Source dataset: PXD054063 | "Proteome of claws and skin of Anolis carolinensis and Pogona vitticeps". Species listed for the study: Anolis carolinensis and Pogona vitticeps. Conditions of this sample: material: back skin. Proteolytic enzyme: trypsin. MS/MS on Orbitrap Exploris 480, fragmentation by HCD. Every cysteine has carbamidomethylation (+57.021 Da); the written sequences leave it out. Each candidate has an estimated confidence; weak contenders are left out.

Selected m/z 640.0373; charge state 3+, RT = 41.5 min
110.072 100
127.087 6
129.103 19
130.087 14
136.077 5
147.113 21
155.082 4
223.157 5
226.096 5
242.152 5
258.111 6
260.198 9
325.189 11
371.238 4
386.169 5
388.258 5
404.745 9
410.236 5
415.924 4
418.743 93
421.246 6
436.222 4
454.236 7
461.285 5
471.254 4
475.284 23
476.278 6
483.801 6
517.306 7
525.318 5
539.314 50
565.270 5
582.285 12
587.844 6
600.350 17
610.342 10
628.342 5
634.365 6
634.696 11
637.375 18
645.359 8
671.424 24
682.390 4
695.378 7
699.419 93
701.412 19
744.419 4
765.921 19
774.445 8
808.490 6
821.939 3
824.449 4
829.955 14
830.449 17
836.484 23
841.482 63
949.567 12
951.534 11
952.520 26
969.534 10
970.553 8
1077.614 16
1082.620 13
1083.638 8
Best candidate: RTAVTAVHIQPVQEQIK
Chance of being right: 0.99
Modified residues: none | Error: +5.5 ppm | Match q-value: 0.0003 | Protein match: Titin (TTN, A0ABM5EUM0) | Position in protein: 462-478 | Neutral mass: 1917.090 Da | Order taken from the database: R1-A6
Fragment ions:
110.072 100 H immonium
127.087 6 n/a
129.103 19 y1-H2O
130.087 14 y1-NH3
136.077 5 n/a
147.113 21 y1
155.082 4 n/a
223.157 5 n/a
226.096 5 n/a
242.152 5 int IQ
258.111 6 int QE
260.198 9 y2
325.189 11 int QPV
371.238 4 n/a
386.169 5 int QEQ
388.258 5 y3
404.745 9 n/a
410.236 5 n/a
415.924 4 n/a
418.743 93 b8++
421.246 6 y7++
436.222 4 n/a
454.236 7 n/a
461.285 5 n/a
471.254 4 n/a
475.284 23 b9++
476.278 6 n/a
483.801 6 n/a
517.306 7 y4
525.318 5 n/a
539.314 50 b10++
565.270 5 n/a
582.285 12 n/a
587.844 6 b11++
600.350 17 b6
610.342 10 y10++
628.342 5 y5-NH3
634.365 6 prec-NH3+++
634.696 11 prec-NH3+++ isotope
637.375 18 b12++
645.359 8 y5
671.424 24 a7
682.390 4 b7-NH3
695.378 7 int PVQEQI
699.419 93 b7
701.412 19 b13++
744.419 4 y6
765.921 19 b14++
774.445 8 n/a
808.490 6 n/a
821.939 3 n/a
824.449 4 y7-NH3
829.955 14 b15++
830.449 17 n/a
836.484 23 b8
841.482 63 y7
949.567 12 b9
951.534 11 y8-H2O
952.520 26 y8-NH3
969.534 10 y8
970.553 8 n/a
1077.614 16 b10
1082.620 13 y9
1083.638 8 n/a